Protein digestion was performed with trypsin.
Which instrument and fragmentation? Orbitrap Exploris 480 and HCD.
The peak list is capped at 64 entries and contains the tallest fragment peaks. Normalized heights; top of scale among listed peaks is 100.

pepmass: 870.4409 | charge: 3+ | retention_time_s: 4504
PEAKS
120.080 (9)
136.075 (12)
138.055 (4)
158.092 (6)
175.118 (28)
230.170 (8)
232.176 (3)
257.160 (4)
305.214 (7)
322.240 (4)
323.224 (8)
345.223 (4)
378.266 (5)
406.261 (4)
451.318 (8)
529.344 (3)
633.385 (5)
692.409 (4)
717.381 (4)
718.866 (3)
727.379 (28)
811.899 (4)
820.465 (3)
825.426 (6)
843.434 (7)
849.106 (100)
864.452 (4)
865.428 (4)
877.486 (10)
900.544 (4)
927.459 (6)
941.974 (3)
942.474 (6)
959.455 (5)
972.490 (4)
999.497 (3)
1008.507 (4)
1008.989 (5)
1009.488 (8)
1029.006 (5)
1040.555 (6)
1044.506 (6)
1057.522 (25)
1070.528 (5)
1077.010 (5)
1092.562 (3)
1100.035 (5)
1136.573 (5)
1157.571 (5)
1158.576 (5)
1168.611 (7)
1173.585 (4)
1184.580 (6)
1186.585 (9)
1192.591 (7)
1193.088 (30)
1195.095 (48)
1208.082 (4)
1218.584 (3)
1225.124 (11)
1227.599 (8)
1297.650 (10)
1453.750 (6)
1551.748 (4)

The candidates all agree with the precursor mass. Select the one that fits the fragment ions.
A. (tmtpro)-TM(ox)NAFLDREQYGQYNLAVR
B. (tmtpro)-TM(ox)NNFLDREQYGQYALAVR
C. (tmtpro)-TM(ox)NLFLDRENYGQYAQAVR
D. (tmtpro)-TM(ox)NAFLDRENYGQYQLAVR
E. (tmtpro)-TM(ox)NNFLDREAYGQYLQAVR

B, peptide (tmtpro)-TM(ox)NNFLDREQYGQYALAVR.

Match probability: 99%
Labelled peaks: imm F (120.080) | imm Y (136.075) | y1-NH3+ (158.092) | y1+ (175.118) | y2-NH3+ (257.160) | tag ion (305.214) | y3+ (345.223) | a1+ (378.266) | b1+ (406.261) | y5+ (529.344) | y6+ (692.409) | b4-CH4SO+ (717.381) | y12-NH3++ (718.866) | y12++ (727.379) | y7+ (820.465) | precursor-CH4SO+++ (849.106) | b5-CH4SO+ (864.452) | y8+ (877.486) | b13++ (959.455) | y17++ (1029.006) | y9+ (1040.555) | b7-CH4SO+ (1092.562) | y10+ (1168.611) | y11+ (1297.650) | y12+ (1453.750) | b10-H2O+ (1551.748)